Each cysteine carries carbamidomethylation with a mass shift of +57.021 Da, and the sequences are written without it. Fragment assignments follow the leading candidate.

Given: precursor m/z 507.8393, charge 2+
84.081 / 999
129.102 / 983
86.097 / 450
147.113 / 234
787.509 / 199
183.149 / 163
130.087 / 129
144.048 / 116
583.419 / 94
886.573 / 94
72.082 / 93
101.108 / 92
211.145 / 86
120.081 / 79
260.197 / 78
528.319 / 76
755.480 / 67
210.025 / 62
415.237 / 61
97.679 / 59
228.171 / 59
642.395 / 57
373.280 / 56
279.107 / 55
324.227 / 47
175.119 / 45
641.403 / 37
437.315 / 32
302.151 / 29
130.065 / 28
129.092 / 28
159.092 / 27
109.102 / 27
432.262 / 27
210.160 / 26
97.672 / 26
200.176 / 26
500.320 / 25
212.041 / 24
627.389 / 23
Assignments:
147.113 y1 +K
260.197 y2 +I
373.280 y3 +L
583.419 y5 +PI
787.509 y7 +GF
886.573 y8 +V
228.171 b2 +KV
432.262 b4 +GF
642.395 b6 +PI
755.480 b7 +L
129.102 y1-H2O
130.087 y1-NH3
210.160 b2-H2O
211.145 b2-NH3
415.237 b4-NH3
101.108 a1
200.176 a2
302.151 int. GFP
324.227 int. PIL
437.315 int. PILI
72.082 imm V
84.081 imm K-NH3
86.097 imm L/I
120.081 imm F
What it could be: {"KVGFPILIK": "99%"}
Theoretical neutral mass: 1013.6637 Da
Precursor error: +0.3 ppm
Bond coverage: 6 of 8
Protein's organism: Leishmania tarentolae
Precursor neutral mass: 1013.664 Da
Order not fixed by the main ion series: G3-F4, P5-I6

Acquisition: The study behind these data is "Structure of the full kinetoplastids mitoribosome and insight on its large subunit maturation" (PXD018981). Species listed for the study: Leishmania tarentolae and Trypanosoma cruzi cruzi. Digestion: trypsin. Peptides were fragmented with HCD and the spectra were recorded on Q Exactive.